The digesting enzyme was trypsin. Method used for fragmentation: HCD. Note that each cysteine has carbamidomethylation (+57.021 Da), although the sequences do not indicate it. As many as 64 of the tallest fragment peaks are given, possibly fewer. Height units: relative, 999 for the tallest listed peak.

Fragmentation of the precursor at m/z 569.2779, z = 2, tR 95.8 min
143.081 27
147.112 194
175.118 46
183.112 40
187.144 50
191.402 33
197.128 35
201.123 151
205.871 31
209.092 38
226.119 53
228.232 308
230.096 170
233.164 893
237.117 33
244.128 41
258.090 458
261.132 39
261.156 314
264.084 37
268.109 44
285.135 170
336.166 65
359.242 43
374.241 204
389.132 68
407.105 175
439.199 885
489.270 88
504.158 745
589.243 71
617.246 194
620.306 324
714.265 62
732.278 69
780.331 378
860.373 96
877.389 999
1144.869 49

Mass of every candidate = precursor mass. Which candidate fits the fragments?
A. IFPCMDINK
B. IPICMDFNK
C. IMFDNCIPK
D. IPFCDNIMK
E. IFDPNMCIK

A; IFPCMDINK.

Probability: 99%
Identified fragments:
147.112 → y(1)
374.241 → y(3)
489.270 → y(4)
620.306 → y(5)
780.331 → y(6)
439.199 → y(7)++
261.156 → b(2)
877.389 → b(7)
244.128 → y(2)-NH3
860.373 → y(7)-NH3
233.164 → a(2)
230.096 → internal PC-CO
258.090 → internal PC
389.132 → internal PCM
407.105 → internal CMD
504.158 → internal PCMD